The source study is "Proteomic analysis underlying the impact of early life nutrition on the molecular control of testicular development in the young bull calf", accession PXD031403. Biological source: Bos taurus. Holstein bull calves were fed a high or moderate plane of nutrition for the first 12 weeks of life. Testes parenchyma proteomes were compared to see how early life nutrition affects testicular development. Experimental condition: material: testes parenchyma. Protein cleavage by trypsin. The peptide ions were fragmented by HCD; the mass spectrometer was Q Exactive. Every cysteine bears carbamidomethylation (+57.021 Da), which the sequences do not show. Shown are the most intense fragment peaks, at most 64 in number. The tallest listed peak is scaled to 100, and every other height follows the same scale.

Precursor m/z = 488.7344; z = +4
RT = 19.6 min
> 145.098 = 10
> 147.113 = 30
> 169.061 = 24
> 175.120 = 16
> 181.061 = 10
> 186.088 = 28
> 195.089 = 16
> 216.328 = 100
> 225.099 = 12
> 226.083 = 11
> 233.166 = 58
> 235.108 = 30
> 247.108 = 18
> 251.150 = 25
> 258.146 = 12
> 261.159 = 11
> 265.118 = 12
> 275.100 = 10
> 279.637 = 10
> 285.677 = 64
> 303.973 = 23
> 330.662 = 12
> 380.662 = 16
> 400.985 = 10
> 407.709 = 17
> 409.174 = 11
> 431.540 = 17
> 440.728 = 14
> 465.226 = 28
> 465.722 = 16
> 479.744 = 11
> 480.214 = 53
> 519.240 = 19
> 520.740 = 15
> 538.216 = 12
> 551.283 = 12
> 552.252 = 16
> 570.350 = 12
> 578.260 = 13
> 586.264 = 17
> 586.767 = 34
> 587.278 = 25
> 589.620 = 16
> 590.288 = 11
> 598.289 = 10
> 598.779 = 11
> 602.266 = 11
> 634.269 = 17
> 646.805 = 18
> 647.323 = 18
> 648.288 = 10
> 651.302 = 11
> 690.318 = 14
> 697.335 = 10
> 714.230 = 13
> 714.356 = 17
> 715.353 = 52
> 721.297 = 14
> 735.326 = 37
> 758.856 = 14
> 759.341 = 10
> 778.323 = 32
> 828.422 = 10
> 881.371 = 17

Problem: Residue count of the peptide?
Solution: Its length is 17 residues.

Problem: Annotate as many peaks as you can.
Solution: {"147.11": "y1 +K", "409.17": "y3 +M[Oxidation]D", "538.22": "y4 +E", "651.30": "y5 +L", "440.73": "y7^2 +TK", "598.29": "y10^2 +GEE", "646.81": "y11^2 +P", "431.54": "y11^3", "690.32": "y12^2 +S", "758.86": "y13^2 +H", "589.62": "y15^3 +LH", "186.09": "b2 +GQ", "330.66": "b6^2", "407.71": "b8^2 +PG", "587.28": "b11^2 +EET", "634.27": "y5-NH3", "169.06": "b2-NH3", "578.26": "b11-H2O^2"}

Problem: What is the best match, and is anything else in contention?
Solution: GQLHHSPGEETKLEM[Oxidation]DK (0.99)

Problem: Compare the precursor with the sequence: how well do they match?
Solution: -1.0 ppm, based on a calculated m/z of 488.7349.

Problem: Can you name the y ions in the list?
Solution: y1, y3, y4, y5, y7, y10, y11, y12, y13 and y15.